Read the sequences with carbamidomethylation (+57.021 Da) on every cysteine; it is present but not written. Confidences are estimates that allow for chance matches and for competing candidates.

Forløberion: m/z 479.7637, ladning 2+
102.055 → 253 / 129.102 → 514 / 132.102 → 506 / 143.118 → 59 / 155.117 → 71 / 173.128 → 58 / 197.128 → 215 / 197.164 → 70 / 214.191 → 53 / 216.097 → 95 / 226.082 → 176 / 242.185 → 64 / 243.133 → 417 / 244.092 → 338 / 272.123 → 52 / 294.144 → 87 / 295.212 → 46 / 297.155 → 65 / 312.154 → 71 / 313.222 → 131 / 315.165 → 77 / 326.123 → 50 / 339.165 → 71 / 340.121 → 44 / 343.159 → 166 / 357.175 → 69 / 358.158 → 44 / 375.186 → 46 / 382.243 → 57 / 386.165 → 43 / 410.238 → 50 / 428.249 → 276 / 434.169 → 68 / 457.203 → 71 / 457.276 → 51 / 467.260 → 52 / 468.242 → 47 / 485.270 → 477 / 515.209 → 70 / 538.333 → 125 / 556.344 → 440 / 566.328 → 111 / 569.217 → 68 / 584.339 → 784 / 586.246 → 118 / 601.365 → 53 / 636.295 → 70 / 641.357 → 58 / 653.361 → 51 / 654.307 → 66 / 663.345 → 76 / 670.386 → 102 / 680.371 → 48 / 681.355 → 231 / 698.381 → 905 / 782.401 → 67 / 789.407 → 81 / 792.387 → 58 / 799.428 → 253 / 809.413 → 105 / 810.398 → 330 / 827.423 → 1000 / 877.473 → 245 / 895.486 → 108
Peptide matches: {"KIADGVNEI": "near certain"}
Monoisotopic mass: 957.5131 Da | Explained intensity: 72% | Source protein: Tyrosine-protein phosphatase non-receptor type 12 (PTPN12, Q05209) | Position in protein: 308-316 | Neutral mass: 957.513 Da
Marked peaks: 102.06 imm. E; 132.10 y1; 214.19 a2; 216.10 internal NE-CO; 226.08 internal NE-H2O; 242.19 b2; 243.13 y2-H2O; 244.09 internal NE; 272.12 internal DGV; 295.21 b3-H2O; 313.22 b3; 343.16 internal VNE; 357.18 y3-H2O; 358.16 y3-NH3; 375.19 y3; 386.17 internal DGVN; 410.24 b4-H2O; 428.25 b4; 457.28 a5; 467.26 b5-H2O; 468.24 b5-NH3; 485.27 b5; 556.34 a6; 566.33 b6-H2O; 584.34 b6; 670.39 a7; 680.37 b7-H2O; 681.36 b7-NH3; 698.38 b7; 799.43 a8; 809.41 b8-H2O; 810.40 b8-NH3; 827.42 b8

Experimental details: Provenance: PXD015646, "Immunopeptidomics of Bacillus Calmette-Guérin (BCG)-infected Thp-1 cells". Data were acquired on peptides that had not been treated with a protease. Instrument: Orbitrap Fusion Lumos.